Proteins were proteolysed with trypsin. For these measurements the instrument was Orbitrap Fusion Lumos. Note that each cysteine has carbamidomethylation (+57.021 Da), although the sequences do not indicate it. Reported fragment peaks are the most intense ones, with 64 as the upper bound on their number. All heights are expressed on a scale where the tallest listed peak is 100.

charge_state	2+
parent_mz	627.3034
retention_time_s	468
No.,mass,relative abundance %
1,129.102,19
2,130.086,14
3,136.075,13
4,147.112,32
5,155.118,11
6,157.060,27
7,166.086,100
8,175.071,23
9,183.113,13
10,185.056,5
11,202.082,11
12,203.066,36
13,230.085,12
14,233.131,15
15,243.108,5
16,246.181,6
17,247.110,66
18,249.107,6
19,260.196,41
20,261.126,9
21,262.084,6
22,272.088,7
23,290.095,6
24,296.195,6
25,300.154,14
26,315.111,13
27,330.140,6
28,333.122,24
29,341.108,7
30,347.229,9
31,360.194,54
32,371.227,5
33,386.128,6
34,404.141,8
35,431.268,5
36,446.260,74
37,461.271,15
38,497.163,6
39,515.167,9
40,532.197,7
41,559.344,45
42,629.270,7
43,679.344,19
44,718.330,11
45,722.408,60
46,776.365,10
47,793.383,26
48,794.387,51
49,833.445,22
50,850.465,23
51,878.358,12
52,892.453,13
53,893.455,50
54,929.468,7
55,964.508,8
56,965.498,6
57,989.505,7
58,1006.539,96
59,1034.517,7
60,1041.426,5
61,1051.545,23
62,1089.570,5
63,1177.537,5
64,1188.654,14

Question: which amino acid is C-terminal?
It is lysine (K).

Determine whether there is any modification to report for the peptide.
No modifications to list.

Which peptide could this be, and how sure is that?
SDSNQYIGELK (99%)

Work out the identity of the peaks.
y1-H2O at 129.102 | y1-NH3 at 130.086 | Imm-Y at 136.075 | y1 at 147.112 | a2 at 175.071 | b2-H2O at 185.056 | b2 at 203.066 | y2 at 260.196 | b3-H2O at 272.088 | b3 at 290.095 | internal IGE at 300.154 | internal SNQ at 330.140 | y3-H2O at 371.227 | b4-H2O at 386.128 | b4 at 404.141 | y4 at 446.260 | b5-NH3 at 515.167 | b5 at 532.197 | y5 at 559.344 | y6 at 722.408 | y7-NH3 at 833.445 | y7 at 850.465 | y8 at 964.508 | y9-NH3 at 1034.517 | y9 at 1051.545

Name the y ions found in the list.
y1, y2, y4, y5, y6, y7, y8 and y9.

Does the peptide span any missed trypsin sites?
No.

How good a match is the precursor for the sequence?
Theoretical m/z = 627.3040, thus error = -1.0 ppm.

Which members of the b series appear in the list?
b2, b3, b4 and b5.